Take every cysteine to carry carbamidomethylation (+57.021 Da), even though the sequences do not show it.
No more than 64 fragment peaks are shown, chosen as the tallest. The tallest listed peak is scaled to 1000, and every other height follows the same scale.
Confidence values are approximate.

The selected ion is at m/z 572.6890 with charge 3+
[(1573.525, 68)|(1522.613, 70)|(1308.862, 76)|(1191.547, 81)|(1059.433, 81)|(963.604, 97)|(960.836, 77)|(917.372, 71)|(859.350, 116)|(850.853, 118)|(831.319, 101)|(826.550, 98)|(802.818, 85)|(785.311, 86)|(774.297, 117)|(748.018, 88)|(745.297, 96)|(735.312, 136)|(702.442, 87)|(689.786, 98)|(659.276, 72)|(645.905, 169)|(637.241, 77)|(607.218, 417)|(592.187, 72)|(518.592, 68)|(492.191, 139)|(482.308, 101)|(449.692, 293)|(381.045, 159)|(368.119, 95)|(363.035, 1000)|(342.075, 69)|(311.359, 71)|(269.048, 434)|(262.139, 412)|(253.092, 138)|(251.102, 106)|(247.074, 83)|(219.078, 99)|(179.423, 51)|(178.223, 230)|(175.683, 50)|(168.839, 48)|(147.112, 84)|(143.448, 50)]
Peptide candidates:
1. EAIIAAAIHGLIVGVIR 0.60
Observed mass: 1715.045 Da
Fragment annotation:
* 482.308 = y9++
* 826.550 = y8
* 963.604 = y9

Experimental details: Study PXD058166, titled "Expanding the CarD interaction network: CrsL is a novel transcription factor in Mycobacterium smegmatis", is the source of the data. Species sampled: Mycolicibacterium smegmatis. Experimental condition: material: cells; genotype: wild type (untagged); time: stationary phase (24 h); medium: Middlebrook 7H9 with 0.2% glycerol and 0.05% Tween 80; extract: anti-FLAG immunoprecipitation eluate. The proteins underwent trypsin digestion. Acquired on Orbitrap Fusion Lumos with HCD.